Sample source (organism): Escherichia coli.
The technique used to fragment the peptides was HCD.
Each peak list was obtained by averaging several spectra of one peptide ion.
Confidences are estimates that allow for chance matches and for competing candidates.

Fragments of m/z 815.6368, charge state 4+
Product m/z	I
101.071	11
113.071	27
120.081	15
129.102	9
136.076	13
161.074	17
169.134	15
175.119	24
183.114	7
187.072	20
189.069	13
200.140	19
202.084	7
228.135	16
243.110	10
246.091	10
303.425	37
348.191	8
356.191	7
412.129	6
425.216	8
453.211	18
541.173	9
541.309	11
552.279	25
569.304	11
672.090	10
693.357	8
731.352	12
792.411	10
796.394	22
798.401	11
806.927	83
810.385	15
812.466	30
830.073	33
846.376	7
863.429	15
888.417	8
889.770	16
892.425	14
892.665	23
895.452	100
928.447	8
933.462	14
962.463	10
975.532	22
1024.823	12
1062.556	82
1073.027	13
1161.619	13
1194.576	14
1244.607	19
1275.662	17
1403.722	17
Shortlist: {"GMGESNPVTGNTC(cam)DNVKQRAALIDC(cam)LAPDR": "90%"}
Formula: C131H219N43O48S3 | Protein match: Outer membrane protein A (ompA, P0A910) | Residues: 299-328 | Species: Escherichia coli
Matched peaks: 101.071 -> imm. Q, 161.074 -> a2, 175.119 -> y1, 189.069 -> b2, 246.091 -> b3, 731.352 -> y6, 796.394 -> y21+++, 830.073 -> y22+++, 846.376 -> y7, 895.452 -> y24+++, 933.462 -> y25+++, 1244.607 -> y22++